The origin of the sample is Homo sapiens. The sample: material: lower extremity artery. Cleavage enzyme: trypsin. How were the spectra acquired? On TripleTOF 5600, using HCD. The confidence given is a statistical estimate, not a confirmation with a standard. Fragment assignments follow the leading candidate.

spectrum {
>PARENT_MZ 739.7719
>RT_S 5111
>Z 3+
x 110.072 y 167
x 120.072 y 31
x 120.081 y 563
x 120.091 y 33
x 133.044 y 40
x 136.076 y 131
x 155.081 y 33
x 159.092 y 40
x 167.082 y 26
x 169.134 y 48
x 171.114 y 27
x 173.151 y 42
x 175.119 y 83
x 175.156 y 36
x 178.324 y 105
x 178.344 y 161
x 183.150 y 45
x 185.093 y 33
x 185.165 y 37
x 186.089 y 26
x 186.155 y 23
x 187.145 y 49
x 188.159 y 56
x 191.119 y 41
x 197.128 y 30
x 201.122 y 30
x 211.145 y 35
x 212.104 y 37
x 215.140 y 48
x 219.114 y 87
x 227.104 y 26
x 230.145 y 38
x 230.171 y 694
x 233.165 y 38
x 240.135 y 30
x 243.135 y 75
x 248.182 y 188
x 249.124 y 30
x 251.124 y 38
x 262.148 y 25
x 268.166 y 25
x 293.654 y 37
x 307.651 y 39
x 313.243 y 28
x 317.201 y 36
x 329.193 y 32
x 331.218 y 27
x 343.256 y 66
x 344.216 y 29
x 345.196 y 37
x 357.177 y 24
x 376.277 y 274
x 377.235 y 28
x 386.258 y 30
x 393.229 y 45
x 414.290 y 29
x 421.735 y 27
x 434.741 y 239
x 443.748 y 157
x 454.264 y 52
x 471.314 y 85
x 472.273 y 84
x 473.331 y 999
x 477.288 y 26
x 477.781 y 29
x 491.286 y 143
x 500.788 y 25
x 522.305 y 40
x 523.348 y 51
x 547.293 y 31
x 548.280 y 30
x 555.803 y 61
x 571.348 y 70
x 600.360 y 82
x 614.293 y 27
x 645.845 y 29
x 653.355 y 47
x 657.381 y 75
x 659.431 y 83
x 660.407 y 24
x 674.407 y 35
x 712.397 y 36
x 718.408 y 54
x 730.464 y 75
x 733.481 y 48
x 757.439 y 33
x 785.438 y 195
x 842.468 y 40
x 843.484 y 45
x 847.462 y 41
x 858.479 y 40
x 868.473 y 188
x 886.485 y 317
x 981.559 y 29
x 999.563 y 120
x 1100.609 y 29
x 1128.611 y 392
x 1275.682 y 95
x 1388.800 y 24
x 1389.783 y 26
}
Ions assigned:
120.08  imm(F)
169.13  internal VP-CO
171.11  internal VA
186.09  internal GQ
187.15  internal TL-CO
197.13  internal VP
215.14  internal TL
230.17  whole tag
243.14  internal LE
343.26  b1
376.28  y1
471.31  b2
473.33  y2
600.36  b3
657.38  b4
659.43  y4
730.46  y5
757.44  a5
785.44  b5
868.47  b6-H2O
886.49  b6
981.56  b7-H2O
999.56  b7
1128.61  b8
1275.68  b9
First choice: (tmt)-LQEGQTLEFLVASVPK(tmt)
Confidence: secure
Modified residues: a TMT 6/10/11-plex tag on the N-terminus and a TMT 6/10/11-plex tag on K16 | Formula: C96[13C]8H171N21[15N]2O29 | Precursor error: +5.3 ppm | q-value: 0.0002 | From protein: Laminin subunit beta-2 (LAMB2, P55268) | Position in protein: 602-617 | Protein's organism: Homo sapiens | Stretches of unproven order: L10-V11, S13-V14